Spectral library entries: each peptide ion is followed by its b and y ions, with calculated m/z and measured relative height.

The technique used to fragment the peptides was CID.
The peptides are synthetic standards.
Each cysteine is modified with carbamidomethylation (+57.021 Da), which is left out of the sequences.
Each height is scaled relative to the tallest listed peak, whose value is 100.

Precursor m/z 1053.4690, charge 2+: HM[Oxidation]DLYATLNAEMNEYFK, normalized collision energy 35
> (400.129 : 14) [b3]
> (457.245 : 27) [y3]
> (481.226 : 2) [b8²⁺]
> (513.213 : 30) [b4]
> (516.229 : 4) [y8²⁺]
> (573.766 : 7) [b10²⁺]
> (586.287 : 11) [y4]
> (638.287 : 5) [b11²⁺]
> (676.276 : 41) [b5]
> (700.330 : 27) [y5]
> (703.808 : 5) [b12²⁺]
> (715.835 : 5) [y12²⁺]
> (747.313 : 39) [b6]
> (760.829 : 7) [b13²⁺]
> (797.366 : 5) [y13²⁺]
> (825.350 : 32) [b14²⁺]
> (831.371 : 64) [y6]
> (848.361 : 25) [b7]
> (853.908 : 5) [y14²⁺]
> (906.882 : 9) [b15²⁺]
> (911.422 : 7) [y15²⁺]
> (960.413 : 43) [y7]
> (961.445 : 75) [b8]
> (980.416 : 52) [b16²⁺]
> (984.940 : 54) [y16²⁺]
> (1031.450 : 66) [y8]
> (1075.488 : 23) [b9]
> (1145.493 : 100) [y9]
> (1146.525 : 93) [b10]
> (1258.577 : 66) [y10]
> (1275.567 : 36) [b11]
> (1359.625 : 77) [y11]
> (1406.608 : 14) [b12]
> (1430.662 : 96) [y12]
> (1520.651 : 11) [b13]
> (1593.725 : 50) [y13]
> (1649.693 : 14) [b14]
> (1706.809 : 23) [y14]
> (1812.757 : 9) [b15]
> (1821.836 : 46) [y15]
> (1959.825 : 5) [b16]
> (1968.872 : 7) [y16]

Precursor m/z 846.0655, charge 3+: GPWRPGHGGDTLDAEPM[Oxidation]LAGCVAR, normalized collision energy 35
> (297.661 : 4) [b5²⁺]
> (326.172 : 2) [b6²⁺]
> (341.161 : 2) [b3]
> (345.224 : 1) [y3]
> (373.703 : 1) [y7²⁺]
> (394.701 : 1) [b7²⁺]
> (423.212 : 1) [b8²⁺]
> (447.220 : 3) [y8²⁺]
> (451.723 : 3) [b9²⁺]
> (495.747 : 26) [y9²⁺]
> (497.262 : 7) [b4]
> (505.255 : 4) [y4]
> (509.236 : 4) [b10²⁺]
> (559.760 : 2) [b11²⁺]
> (560.268 : 3) [y10²⁺]
> (562.277 : 15) [y5]
> (594.315 : 5) [b5]
> (616.302 : 10) [b12²⁺]
> (633.314 : 15) [y6]
> (651.336 : 4) [b6]
> (653.300 : 5) [y12²⁺]
> (673.815 : 25) [b13²⁺]
> (709.334 : 16) [b14²⁺]
> (709.842 : 9) [y13²⁺]
> (746.398 : 18) [y7]
> (760.366 : 10) [y14²⁺]
> (773.855 : 100) [b15²⁺]
> (788.395 : 15) [b7]
> (817.879 : 16) [y15²⁺]
> (822.382 : 11) [b16²⁺]
> (874.901 : 3) [y17²⁺]
> (893.433 : 4) [y8]
> (895.899 : 4) [b17²⁺]
> (902.438 : 3) [b9]
> (943.430 : 5) [y18²⁺]
> (952.441 : 9) [b18²⁺]
> (987.960 : 17) [b19²⁺]
> (990.486 : 56) [y9]
> (1016.471 : 5) [b20²⁺]
> (1017.465 : 5) [b10]
> (1020.467 : 10) [y20²⁺]
> (1096.486 : 6) [b21²⁺]
> (1098.518 : 7) [y21²⁺]
> (1118.513 : 3) [b11]
> (1119.529 : 12) [y10]
> (1146.020 : 7) [b22²⁺]
> (1181.539 : 7) [b23²⁺]
> (1190.566 : 10) [y11]
> (1191.557 : 6) [y22²⁺]
> (1231.597 : 3) [b12]
> (1305.593 : 4) [y12]
> (1346.624 : 3) [b13]
> (1417.661 : 2) [b14]
> (1418.677 : 2) [y13]
> (1546.703 : 11) [b15]

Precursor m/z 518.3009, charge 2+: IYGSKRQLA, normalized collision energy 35
> (277.155 : 17) [b2]
> (334.176 : 7) [b3]
> (351.716 : 4) [y6²⁺]
> (380.227 : 57) [y7²⁺]
> (417.235 : 20) [b7²⁺]
> (461.759 : 87) [y8²⁺]
> (473.777 : 46) [b8²⁺]
> (487.299 : 20) [y4]
> (615.394 : 11) [y5]
> (702.426 : 11) [y6]
> (705.404 : 4) [b6]
> (759.447 : 100) [y7]
> (833.463 : 9) [b7]
> (922.510 : 7) [y8]

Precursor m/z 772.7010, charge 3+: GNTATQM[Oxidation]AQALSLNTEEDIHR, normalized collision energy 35
> (273.119 : 3) [b3]
> (312.178 : 1) [y2]
> (344.156 : 3) [b4]
> (399.691 : 1) [y6²⁺]
> (425.262 : 1) [y3]
> (445.204 : 3) [b5]
> (450.215 : 1) [y7²⁺]
> (507.236 : 3) [y8²⁺]
> (540.289 : 3) [y4]
> (563.778 : 1) [y9²⁺]
> (573.263 : 1) [b6]
> (607.294 : 9) [y10²⁺]
> (663.836 : 4) [y11²⁺]
> (669.331 : 4) [y5]
> (699.355 : 5) [y12²⁺]
> (720.298 : 3) [b7]
> (763.384 : 16) [y13²⁺]
> (791.335 : 1) [b8]
> (798.374 : 13) [y6]
> (872.420 : 32) [y15²⁺]
> (899.422 : 4) [y7]
> (919.394 : 1) [b9]
> (936.449 : 34) [y16²⁺]
> (986.973 : 100) [y17²⁺]
> (990.431 : 3) [b10]
> (1013.465 : 11) [y8]
> (1022.492 : 53) [y18²⁺]
> (1071.492 : 1) [b20²⁺]
> (1073.016 : 6) [y19²⁺]
> (1103.515 : 1) [b11]
> (1126.549 : 1) [y9]
> (1213.581 : 4) [y10]

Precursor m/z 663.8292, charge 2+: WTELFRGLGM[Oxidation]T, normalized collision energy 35
> (267.101 : 6) [y2]
> (288.134 : 24) [b2]
> (324.122 : 25) [y3]
> (325.668 : 1) [y6²⁺]
> (399.202 : 25) [y7²⁺]
> (417.177 : 16) [b3]
> (437.206 : 3) [y4]
> (445.730 : 2) [b7²⁺]
> (455.744 : 1) [y8²⁺]
> (494.228 : 21) [y5]
> (502.272 : 9) [b8²⁺]
> (520.266 : 6) [y9²⁺]
> (530.261 : 26) [b4]
> (530.782 : 9) [b9²⁺]
> (570.790 : 2) [y10²⁺]
> (604.300 : 90) [b10²⁺]
> (650.329 : 36) [y6]
> (677.329 : 5) [b5]
> (797.397 : 74) [y7]
> (833.430 : 42) [b6]
> (890.452 : 6) [b7]
> (910.482 : 37) [y8]
> (1003.536 : 100) [b8]
> (1039.524 : 76) [y9]
> (1060.557 : 19) [b9]
> (1140.572 : 10) [y10]
> (1207.593 : 7) [b10]

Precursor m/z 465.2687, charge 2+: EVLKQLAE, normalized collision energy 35
> (148.060 : 93) [y1]
> (219.098 : 100) [y2]
> (229.118 : 47) [b2]
> (332.182 : 13) [y3]
> (342.202 : 13) [b3]
> (351.213 : 47) [y6²⁺]
> (391.742 : 13) [b7²⁺]
> (400.747 : 7) [y7²⁺]
> (460.240 : 3) [y4]
> (588.335 : 73) [y5]
> (598.356 : 3) [b5]
> (701.419 : 80) [y6]
> (711.440 : 20) [b6]
> (782.477 : 60) [b7]
> (800.488 : 7) [y7]

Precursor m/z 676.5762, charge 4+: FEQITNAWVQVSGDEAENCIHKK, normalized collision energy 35
> (277.118 : 3) [b2]
> (405.177 : 4) [b3]
> (518.261 : 8) [b4]
> (538.923 : 7) [y14³⁺]
> (564.777 : 1) [y9²⁺]
> (571.946 : 27) [y15³⁺]
> (619.309 : 7) [b5]
> (622.290 : 2) [y10²⁺]
> (633.972 : 18) [y16³⁺]
> (650.801 : 28) [y11²⁺]
> (657.651 : 14) [y17³⁺]
> (685.381 : 2) [y5]
> (694.317 : 59) [y12²⁺]
> (695.665 : 9) [y18³⁺]
> (729.348 : 6) [y19³⁺]
> (733.352 : 5) [b6]
> (743.851 : 39) [y13²⁺]
> (767.043 : 4) [y20³⁺]
> (799.424 : 13) [y6]
> (804.389 : 26) [b7]
> (807.881 : 100) [y14²⁺]
> (809.729 : 10) [y21³⁺]
> (857.415 : 60) [y15²⁺]
> (950.455 : 12) [y16²⁺]
> (985.973 : 2) [y17²⁺]
> (990.468 : 18) [b8]
> (1089.536 : 4) [b9]
> (1217.595 : 3) [b10]